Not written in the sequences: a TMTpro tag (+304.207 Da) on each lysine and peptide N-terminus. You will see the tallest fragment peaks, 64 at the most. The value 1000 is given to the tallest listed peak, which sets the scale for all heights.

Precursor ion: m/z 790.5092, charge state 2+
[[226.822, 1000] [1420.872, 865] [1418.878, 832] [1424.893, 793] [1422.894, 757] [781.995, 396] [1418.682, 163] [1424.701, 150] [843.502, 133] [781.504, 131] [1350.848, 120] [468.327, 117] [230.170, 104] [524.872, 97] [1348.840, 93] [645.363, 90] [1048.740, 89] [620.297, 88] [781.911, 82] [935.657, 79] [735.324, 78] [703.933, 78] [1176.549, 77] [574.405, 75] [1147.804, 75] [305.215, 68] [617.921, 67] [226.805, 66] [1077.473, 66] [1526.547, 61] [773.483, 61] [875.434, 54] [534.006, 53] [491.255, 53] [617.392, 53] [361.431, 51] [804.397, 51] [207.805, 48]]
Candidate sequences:
1. KVVIVSGNR	98%
Modified residues: only the fixed ones | Share of listed intensity explained: 18% | Cleavages seen: 5 of 8 | Protein's organism: Bdellovibrio bacteriovorus | Order not shown by the fragments: G7-R9
Annotation:
| m/z | ion |
|---|---|
| 305.215 | tag ion |
| 524.872 | b4++ |
| 574.405 | b5++ |
| 617.921 | b6++ |
| 645.363 | y6 |
| 781.504 | p-H2O++ |
| 781.995 | p-NH3++ |
| 843.502 | y8 |
| 935.657 | b3 |
| 1048.740 | b4 |
| 1147.804 | b5 |

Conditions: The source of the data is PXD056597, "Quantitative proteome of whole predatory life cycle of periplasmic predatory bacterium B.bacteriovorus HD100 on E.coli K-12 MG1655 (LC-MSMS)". The material is from Bdellovibrio bacteriovorus HD100. Protease: trypsin. Acquisition instrument: Orbitrap Fusion Lumos.